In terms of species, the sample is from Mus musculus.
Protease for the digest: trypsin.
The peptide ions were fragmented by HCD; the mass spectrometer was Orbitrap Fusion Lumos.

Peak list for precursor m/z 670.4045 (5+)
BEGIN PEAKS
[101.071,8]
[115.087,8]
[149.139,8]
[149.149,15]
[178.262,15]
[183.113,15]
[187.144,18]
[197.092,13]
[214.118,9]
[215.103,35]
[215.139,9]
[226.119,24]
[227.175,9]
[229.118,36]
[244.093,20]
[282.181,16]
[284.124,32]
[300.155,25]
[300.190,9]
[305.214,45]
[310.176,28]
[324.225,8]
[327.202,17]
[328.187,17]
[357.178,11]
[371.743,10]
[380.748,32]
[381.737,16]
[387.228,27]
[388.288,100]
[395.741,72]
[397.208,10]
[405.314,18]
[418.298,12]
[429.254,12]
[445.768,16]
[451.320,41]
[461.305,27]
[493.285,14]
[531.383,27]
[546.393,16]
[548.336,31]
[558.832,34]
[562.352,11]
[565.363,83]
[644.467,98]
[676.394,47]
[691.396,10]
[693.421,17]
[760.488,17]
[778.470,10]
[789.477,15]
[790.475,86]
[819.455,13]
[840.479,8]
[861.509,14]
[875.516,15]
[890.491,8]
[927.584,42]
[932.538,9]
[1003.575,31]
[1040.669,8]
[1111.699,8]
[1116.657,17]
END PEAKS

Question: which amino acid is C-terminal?
Lysine (K)

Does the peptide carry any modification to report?
Yes, record acetylation on the N-terminus, a TMTpro tag on K4, a TMTpro tag on K13 and a TMTpro tag on K21.

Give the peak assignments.
y1 +K(tmtpro) = 451.320, y2 +N = 565.363, y3 +Q = 693.421, y4 +P = 790.475, y4++ = 395.741, y5 +A = 861.509, y9++ = 840.479, b2 +(ac)-AT = 215.103, b3 +L = 328.187, b4 +K(tmtpro) = 760.488, b4++ = 380.748, b5 +D = 875.516, b6 +Q = 1003.575, b7 +L = 1116.657, b7++ = 558.832, b11++ = 778.470, y2-NH3 = 548.336, y3-NH3 = 676.394, y4-NH3++ = 387.228, b2-H2O = 197.092, b3-H2O = 310.176, b4-H2O++ = 371.743, b5-H2O++ = 429.254, b6-H2O++ = 493.285, a3 = 300.190, internal TL-CO = 187.144, internal VN = 214.118, internal TL = 215.139, internal PQ = 226.119, internal LI = 227.175, internal DQ = 244.093, internal IVN = 327.202, internal DQL = 357.178, internal LK(tmtpro) = 546.393, internal K(tmtpro)E = 562.352, internal K(tmtpro)EE = 691.396, internal LK(tmtpro)DQ = 789.477, internal K(tmtpro)EEQ = 819.455, immonium Q = 101.071, whole tag = 305.214

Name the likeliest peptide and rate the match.
(ac)-ATLK(tmtpro)DQLIVNLLK(tmtpro)EEQAPQNK(tmtpro)
P(correct): 99%

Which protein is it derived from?
L-lactate dehydrogenase A chain (Ldha, P06151), residues 2 to 22.

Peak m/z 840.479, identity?
m/z 840.479 is due to y9++, that is, the last 9 residues (KEEQAPQNK), charge 2+.

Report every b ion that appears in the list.
b2, b3, b4, b5, b6, b7 and b11.

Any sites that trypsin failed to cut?
2 in total, after K4 and K13.